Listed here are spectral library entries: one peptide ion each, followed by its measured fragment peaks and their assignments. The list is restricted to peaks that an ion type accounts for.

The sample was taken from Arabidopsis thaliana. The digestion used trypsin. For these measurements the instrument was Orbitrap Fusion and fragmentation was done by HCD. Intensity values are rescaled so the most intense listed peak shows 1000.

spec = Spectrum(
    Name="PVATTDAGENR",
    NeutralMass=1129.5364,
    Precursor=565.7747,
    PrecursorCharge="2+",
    ions=[(169.136, 805, "a2"), (197.131, 368, "b2"), (268.171, 211, "b3"), (369.222, 71, "b4"), (546.268, 265, "y5"), (556.775, 94, "p-H2O²⁺"), (762.346, 150, "y7"), (863.397, 294, "y8"), (934.438, 1000, "y9"), (1033.506, 176, "y10")]
)
Estimated probability: 99%

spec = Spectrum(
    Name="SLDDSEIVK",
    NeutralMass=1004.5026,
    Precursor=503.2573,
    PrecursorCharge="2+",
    ions=[(86.096, 189, "imm L/I"), (129.102, 28, "y1-H2O"), (130.086, 30, "y1-NH3"), (147.113, 73, "y1"), (173.128, 1000, "a2"), (201.123, 138, "b2"), (217.082, 23, "internal SE"), (246.181, 105, "y2"), (316.147, 29, "b3"), (330.163, 31, "internal SEI"), (359.264, 41, "y3"), (447.138, 156, "internal DDSE"), (575.341, 88, "y5"), (690.370, 95, "y6"), (787.376, 22, "y7-H2O"), (805.396, 466, "y7")]
)
Estimated probability: 99%

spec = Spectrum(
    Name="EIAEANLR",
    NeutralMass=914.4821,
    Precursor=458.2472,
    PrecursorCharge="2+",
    ions=[(84.044, 85, "imm E-H2O"), (86.096, 309, "imm L/I"), (102.055, 156, "a1"), (112.087, 12, "imm R-NH3"), (157.133, 21, "internal IA-CO"), (158.092, 26, "y1-NH3"), (173.092, 128, "internal AE-CO"), (175.118, 172, "y1"), (183.076, 16, "internal AE-H2O"), (185.128, 19, "internal IA"), (186.087, 24, "internal AN"), (200.139, 21, "internal NL-CO"), (201.087, 207, "internal AE"), (215.139, 760, "a2"), (225.123, 75, "b2-H2O"), (228.134, 22, "internal NL"), (243.133, 81, "b2"), (271.176, 60, "y2-NH3"), (272.124, 29, "internal AEA"), (288.202, 70, "y2"), (296.160, 63, "b3-H2O"), (297.119, 25, "internal EAN-H2O"), (299.170, 17, "internal ANL"), (315.127, 22, "internal EAN"), (385.218, 54, "y3-NH3"), (386.167, 24, "internal AEAN"), (402.245, 137, "y3"), (456.255, 45, "y4-NH3"), (473.281, 747, "y4"), (584.312, 120, "y5-H2O"), (585.297, 28, "y5-NH3"), (602.323, 470, "y5"), (655.350, 54, "y6-H2O"), (656.334, 33, "y6-NH3"), (673.359, 1000, "y6")]
)
Estimated probability: 99%